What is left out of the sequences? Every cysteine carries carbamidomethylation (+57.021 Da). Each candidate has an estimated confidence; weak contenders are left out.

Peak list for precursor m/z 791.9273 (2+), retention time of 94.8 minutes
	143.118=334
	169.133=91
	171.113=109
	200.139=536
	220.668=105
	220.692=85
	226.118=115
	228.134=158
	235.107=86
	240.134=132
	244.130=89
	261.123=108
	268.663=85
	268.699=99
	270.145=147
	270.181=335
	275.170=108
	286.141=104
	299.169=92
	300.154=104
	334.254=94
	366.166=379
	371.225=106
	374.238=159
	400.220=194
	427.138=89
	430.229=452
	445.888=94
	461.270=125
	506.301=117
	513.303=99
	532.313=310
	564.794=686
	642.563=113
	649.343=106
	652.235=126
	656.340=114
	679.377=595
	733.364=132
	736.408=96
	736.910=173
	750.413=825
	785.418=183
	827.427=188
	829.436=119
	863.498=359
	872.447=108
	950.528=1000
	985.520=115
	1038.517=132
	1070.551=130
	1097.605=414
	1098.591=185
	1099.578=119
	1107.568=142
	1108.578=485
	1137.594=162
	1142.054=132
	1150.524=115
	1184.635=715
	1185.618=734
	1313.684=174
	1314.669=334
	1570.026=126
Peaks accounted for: y2 +QK = 275.170, y3 +V = 374.238, y4 +S = 461.270, y5 +A = 532.313, y6 +F = 679.377, y7 +A = 750.413, y8 +L = 863.498, y9 +S = 950.528, y10 +F = 1097.605, y11 +S = 1184.635, y12 +E = 1313.684, b3 +VGL = 270.181, GLE internal = 300.154
Suggested sequence: VGLESFSLAFASVQK
Confidence: 99%
Molecular formula: C73H115N17O22
Mass error: -0.1 ppm
Share of listed intensity explained: 36%
Order not fixed by the main ion series: V1-L3, Q14-K15

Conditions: The sample originates from Homo sapiens. Experimental condition: strain: NB4; material: cells; medium: RPMI-1640; method: label-free nanoLC-MS/MS, Q Exactive, Top10 HCD. The method of fragmentation was HCD.